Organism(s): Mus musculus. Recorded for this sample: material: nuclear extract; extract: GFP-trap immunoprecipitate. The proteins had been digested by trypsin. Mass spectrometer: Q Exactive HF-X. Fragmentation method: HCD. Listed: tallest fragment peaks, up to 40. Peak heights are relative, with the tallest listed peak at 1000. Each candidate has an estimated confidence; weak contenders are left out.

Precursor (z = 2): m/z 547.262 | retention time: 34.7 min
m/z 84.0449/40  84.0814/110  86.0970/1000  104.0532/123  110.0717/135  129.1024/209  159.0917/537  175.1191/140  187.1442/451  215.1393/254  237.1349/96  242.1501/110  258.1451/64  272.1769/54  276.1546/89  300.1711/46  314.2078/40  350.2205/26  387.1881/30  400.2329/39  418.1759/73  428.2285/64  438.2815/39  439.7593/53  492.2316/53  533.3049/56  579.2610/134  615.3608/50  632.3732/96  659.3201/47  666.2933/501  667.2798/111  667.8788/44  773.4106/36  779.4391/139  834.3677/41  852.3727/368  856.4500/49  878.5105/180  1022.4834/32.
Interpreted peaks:
mz,ion
276.1546,y(2) +EK
492.2316,y(4) +SE
579.2610,y(5) +S
666.2933,y(6) +S
852.3727,y(7) +W
1022.4834,y(9) +GL
242.1501,b(3) +AGL
428.2285,b(4) +W
129.1024,y(1)-H2O
258.1451,y(2)-H2O
387.1881,y(3)-H2O
834.3677,y(7)-H2O
418.1759,y(7)-NH3++
400.2329,a(4)
272.1769,internal LW-CO
300.1711,internal LW
84.0449,imm(E-H2O)
84.0814,imm(K-NH3)
86.0970,imm(L/I)
159.0917,imm(W)
Top candidate: AGLWSSSEEK
Est. probability: 0.99
Share of listed intensity explained: 62% | Backbone bonds with an ion: 6 of 9 | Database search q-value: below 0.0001 | Observed mass: 1092.509 Da | Residues whose order the peaks leave open: G2-L3, S7-E8, E9-K10
Probable co-eluting peptide: TIVFVETKR [z=2] - y(1) 175.1191, b(2) 215.1393, b(3) 314.2078, y(4) 533.3049, y(5) 632.3732, y(6) 779.4391, y(7) 878.5105